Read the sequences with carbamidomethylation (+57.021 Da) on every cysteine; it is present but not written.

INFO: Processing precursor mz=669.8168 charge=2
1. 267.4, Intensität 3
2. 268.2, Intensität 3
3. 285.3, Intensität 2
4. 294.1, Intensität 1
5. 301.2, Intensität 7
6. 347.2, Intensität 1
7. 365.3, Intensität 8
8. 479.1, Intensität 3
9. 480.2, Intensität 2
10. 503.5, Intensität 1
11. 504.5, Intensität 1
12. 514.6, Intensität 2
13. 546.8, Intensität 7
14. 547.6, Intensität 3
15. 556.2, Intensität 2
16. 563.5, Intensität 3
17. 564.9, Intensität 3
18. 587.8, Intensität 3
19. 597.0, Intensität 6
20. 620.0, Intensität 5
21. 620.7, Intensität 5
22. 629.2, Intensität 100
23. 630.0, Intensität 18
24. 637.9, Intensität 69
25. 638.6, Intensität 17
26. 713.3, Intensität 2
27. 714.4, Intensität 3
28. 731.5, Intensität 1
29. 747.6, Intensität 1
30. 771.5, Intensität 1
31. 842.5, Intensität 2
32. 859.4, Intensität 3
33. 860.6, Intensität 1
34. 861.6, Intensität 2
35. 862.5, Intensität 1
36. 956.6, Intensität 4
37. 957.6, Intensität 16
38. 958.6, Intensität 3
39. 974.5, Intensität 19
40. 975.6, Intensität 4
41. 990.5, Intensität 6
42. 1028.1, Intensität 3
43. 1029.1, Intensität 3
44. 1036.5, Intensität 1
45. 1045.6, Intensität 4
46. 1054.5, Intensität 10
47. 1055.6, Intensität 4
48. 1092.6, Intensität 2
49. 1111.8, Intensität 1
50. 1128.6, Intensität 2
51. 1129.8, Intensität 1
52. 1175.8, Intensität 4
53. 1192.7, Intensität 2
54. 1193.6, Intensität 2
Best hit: QRPWYQDAM(+15.99)K
Chance of being right: 0.99
Mass error: +0.3 ppm
Share of listed intensity explained: 22%
Cleavages seen: 6 of 9
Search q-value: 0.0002
Protein match: Methyl-accepting chemotaxis protein McpB (mcpB, P39215)
Protein positions: 137-146
Organism: Bacillus subtilis
Observed mass: 1337.619 Da
Assignments: 957.6: y7, 1054.5: y8, 285.3: b2, 731.5: b5, 859.4: b6, 974.5: b7, 1045.6: b8, 1193.6: y9-NH3, 267.4: b2-H2O, 268.2: b2-NH3, 714.4: b5-NH3, 956.6: b7-H2O, 860.6: b6 isotope, 958.6: y7 isotope, 975.6: b7 isotope, 1055.6: y8 isotope

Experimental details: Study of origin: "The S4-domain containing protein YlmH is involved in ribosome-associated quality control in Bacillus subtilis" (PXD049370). The sample originates from Bacillus subtilis subsp. subtilis str. 168. The study looks for new ribosome rescue factors in Bacillus subtilis and identifies YlmH as a ribosome-associated quality control factor. Proteomics of anti-FLAG pull-downs (YlmH-FLAG, other tagged proteins and an untagged control) confirmed that YlmH co-purifies with 50S ribosomal subunit proteins. Recorded for this sample: strain: 168; material: cells; medium: LB; extract: anti-FLAG affinity pull-down, in-gel tryptic digest. The protein sample was treated with trypsin for digestion. What were the spectra measured on? Q Exactive Plus. Fragment masses are of low resolution, good to about 0.5 m/z.